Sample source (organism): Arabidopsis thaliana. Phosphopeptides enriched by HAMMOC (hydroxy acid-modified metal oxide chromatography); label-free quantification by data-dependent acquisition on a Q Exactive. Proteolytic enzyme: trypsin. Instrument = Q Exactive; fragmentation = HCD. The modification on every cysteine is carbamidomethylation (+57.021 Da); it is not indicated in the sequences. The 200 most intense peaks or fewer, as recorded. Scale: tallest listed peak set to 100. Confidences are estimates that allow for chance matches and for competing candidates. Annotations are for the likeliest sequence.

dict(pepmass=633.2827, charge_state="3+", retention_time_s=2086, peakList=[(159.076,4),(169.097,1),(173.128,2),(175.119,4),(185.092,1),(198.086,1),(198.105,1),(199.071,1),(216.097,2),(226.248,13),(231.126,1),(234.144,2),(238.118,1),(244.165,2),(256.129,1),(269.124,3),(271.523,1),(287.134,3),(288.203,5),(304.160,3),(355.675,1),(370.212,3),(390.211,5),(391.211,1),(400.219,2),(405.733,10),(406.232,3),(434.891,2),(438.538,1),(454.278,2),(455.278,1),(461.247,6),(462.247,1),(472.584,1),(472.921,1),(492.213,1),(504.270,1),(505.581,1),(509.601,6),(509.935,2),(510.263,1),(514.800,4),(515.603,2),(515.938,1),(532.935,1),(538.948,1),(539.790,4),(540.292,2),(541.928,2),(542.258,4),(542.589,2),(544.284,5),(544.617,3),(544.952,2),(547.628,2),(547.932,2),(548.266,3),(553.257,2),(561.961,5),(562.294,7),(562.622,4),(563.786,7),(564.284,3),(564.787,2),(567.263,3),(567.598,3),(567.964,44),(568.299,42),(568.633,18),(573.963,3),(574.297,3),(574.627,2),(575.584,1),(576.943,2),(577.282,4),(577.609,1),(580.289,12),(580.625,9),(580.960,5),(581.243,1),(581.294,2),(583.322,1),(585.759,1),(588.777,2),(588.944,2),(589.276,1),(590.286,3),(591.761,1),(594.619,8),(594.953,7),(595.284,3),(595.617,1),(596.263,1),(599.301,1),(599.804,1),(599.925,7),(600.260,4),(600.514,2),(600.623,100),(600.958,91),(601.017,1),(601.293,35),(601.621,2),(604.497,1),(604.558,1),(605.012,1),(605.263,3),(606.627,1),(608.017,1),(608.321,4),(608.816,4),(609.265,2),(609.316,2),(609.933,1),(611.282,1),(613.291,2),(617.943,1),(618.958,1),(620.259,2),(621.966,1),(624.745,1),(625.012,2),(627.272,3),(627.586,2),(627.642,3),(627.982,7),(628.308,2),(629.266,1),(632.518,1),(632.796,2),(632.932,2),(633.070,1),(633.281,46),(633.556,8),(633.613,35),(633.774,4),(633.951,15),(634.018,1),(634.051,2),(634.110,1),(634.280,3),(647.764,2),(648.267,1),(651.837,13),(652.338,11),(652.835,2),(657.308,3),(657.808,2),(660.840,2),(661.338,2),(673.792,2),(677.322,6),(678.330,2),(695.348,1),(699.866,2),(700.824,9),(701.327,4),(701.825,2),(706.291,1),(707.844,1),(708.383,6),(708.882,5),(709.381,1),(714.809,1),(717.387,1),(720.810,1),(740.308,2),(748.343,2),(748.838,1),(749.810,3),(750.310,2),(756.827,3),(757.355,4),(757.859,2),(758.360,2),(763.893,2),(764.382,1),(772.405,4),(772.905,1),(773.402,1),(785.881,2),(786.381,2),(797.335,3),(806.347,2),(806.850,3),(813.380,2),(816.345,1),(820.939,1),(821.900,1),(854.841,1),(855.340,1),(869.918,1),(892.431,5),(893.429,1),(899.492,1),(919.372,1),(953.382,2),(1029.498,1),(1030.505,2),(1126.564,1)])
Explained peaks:
  175.119 y1
  288.203 y2
  706.291 y11^2+
  749.810 y12^2+
  806.347 y13^2+
  159.076 b2
  287.134 b3
  400.219 b4
  695.348 b7
  609.265 b11^2+
  673.792 b12^2+
  454.278 y4-H3PO4
  583.322 y5-H3PO4
  370.212 y6-H3PO4^2+
  405.733 y7-H3PO4^2+
  553.257 y9-H3PO4^2+
  588.777 y10-H3PO4^2+
  657.308 y11-H3PO4^2+
  700.824 y12-H3PO4^2+
  757.355 y13-H3PO4^2+
  797.335 y13-H2O^2+
  269.124 b3-H2O
  892.431 b9-H3PO4
  756.827 b14-H3PO4^2+
  813.380 b15-H3PO4^2+
  600.623 prec-H3PO4^3+
  627.272 prec-H2O^3+
  633.281 prec^3+
  406.232 y7-H3PO4^2+ M+1
  589.276 y10-H3PO4^2+ M+1
  600.958 prec-H3PO4^3+ M+1
  601.293 prec-H3PO4^3+ M+2
  633.613 prec^3+ M+1
  633.951 prec^3+ M+2
  657.808 y11-H3PO4^2+ M+1
  701.327 y12-H3PO4^2+ M+1
  701.825 y12-H3PO4^2+ M+2
  750.310 y12^2+ M+1
  757.859 y13-H3PO4^2+ M+1
  758.360 y13-H3PO4^2+ M+2
  806.850 y13^2+ M+1
  893.429 b9-H3PO4 M+1
Putative IDs: {"ASQLSHANT[+79.9663]AREPS[+79.9663]LR": "confident, 99%"}
Molecular formula: C71H122N26O31P2
Monoisotopic mass: 1896.8245 Da
Share of listed intensity explained: 46%
Cleavages seen: 9 of 15
Protein match: Phosphatidylinositol-3-phosphatase SAC1 (SAC1, Q7XZU3)
Organism: Arabidopsis thaliana
Measured neutral mass: 1896.826 Da